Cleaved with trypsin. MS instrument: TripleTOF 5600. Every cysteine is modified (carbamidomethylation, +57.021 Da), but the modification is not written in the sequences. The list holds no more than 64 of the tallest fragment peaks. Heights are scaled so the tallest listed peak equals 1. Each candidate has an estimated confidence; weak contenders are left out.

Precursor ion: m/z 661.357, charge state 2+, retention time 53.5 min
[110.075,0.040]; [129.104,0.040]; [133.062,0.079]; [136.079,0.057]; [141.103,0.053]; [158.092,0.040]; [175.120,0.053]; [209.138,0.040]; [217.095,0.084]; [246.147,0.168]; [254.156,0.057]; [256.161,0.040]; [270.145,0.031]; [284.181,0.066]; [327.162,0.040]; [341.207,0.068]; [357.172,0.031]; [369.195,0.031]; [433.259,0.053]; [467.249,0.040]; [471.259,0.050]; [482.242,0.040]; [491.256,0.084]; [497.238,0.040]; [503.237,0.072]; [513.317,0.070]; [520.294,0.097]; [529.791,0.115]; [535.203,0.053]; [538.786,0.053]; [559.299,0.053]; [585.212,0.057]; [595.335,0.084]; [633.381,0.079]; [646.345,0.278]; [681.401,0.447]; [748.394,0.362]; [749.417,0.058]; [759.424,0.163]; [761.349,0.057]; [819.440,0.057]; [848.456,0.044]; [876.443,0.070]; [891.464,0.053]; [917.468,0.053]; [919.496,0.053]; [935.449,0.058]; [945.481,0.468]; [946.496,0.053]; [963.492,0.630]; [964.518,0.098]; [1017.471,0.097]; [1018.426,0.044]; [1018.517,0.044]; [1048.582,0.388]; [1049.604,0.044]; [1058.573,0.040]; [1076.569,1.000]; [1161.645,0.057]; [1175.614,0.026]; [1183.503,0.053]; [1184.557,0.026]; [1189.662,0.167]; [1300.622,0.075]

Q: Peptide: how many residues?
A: It has 12 residues.

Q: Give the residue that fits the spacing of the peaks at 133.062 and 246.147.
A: Taking the difference yields 113.085, in agreement with leucine or isoleucine (L/I), residue mass 113.084.

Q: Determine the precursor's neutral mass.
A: 1320.699 Da; that is (m/z − 1.00728) times 2.

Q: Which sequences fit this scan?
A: RLYSLDAGSIIN
How sure: 99%
Other possibilities: none in contention

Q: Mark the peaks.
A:
- y1+, 133.062
- y2+, 246.147
- b3+, 433.259
- b9++, 482.242
- b4+, 520.294
- b10-H2O++, 529.791
- b10++, 538.786
- b11++, 595.335
- b5+, 633.381
- b6+, 748.394
- b7+, 819.440
- b8+, 876.443
- b9-H2O+, 945.481
- b9+, 963.492
- a10+, 1048.582
- b10-H2O+, 1058.573
- b10+, 1076.569
- b11+, 1189.662

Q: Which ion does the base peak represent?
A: m/z 1076.569 is b10+: the first 10 residues (RLYSLDAGSI), charge 1+.

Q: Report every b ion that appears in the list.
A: b3, b4, b5, b6, b7, b8, b9, b10 and b11.

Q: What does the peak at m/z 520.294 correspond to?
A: Identity of m/z 520.294: b4+ - the first 4 residues (RLYS), charge 1+.